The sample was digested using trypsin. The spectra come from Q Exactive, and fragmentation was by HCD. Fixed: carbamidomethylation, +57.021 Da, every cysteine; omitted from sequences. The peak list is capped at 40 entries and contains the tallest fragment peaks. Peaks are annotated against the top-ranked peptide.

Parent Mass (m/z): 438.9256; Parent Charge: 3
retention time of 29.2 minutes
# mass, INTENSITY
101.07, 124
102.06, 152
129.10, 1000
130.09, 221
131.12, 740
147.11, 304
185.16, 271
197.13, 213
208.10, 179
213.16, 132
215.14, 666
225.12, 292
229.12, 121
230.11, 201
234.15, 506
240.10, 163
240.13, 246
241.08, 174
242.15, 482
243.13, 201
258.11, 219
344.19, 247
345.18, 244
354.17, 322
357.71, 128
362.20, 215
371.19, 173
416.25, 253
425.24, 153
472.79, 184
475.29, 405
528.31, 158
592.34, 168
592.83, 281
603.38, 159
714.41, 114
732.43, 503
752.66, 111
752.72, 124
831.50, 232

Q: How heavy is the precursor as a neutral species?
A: Result 1313.755 Da; calc: (m/z − 1.00728) × 3.

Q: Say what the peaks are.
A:
147.11 → y1 +K
234.15 → y2 +S
362.20 → y3 +Q
475.29 → y4 +L
603.38 → y5 +K
732.43 → y6 +E
831.50 → y7 +V
416.25 → y7^2
472.79 → y8^2 +L
242.15 → b2 +LQ
371.19 → b3 +E
129.10 → y1-H2O
130.09 → y1-NH3
344.19 → y3-H2O
345.18 → y3-NH3
714.41 → y6-H2O
357.71 → y6-H2O^2
528.31 → y9-H2O^2
592.34 → y10-H2O^2
592.83 → y10-NH3^2
225.12 → b2-NH3
354.17 → b3-NH3
185.16 → internal LV-CO
213.16 → internal LV
215.14 → internal EL-CO
229.12 → internal VE
230.11 → internal QE-CO
240.10 → internal QE-H2O
243.13 → internal EL
258.11 → internal QE
101.07 → imm(Q)
102.06 → imm(E)

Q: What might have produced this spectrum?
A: LQELVEKLQSK
Conf.: very strong

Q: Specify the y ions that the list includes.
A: y1, y2, y3, y4, y5, y6, y7 and y8.